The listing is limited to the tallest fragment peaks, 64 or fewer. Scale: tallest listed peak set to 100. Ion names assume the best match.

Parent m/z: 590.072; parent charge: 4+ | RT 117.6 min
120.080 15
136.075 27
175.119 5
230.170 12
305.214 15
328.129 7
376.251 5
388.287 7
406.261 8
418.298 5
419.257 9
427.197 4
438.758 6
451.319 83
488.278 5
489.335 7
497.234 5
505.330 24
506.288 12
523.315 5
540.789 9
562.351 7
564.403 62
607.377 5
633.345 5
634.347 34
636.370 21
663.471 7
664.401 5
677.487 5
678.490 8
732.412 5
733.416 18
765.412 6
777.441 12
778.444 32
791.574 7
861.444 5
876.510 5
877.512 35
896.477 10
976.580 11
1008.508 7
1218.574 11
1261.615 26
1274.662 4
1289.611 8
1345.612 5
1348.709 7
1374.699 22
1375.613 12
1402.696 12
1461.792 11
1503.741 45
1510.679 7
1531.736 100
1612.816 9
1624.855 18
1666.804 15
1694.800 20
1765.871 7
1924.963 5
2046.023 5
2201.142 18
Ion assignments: no ion series assigned
Candidate: not identified
Measured neutral mass: 2356.259 Da

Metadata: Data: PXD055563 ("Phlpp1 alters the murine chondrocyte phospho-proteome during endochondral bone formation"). Sample origin: Mus musculus. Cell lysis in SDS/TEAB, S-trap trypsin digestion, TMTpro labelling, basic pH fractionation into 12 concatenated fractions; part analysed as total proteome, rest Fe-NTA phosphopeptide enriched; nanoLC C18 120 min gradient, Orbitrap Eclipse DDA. Sample details: material: chondrocytes; extract: total protein (unenriched); fraction: 01. The protease here was trypsin.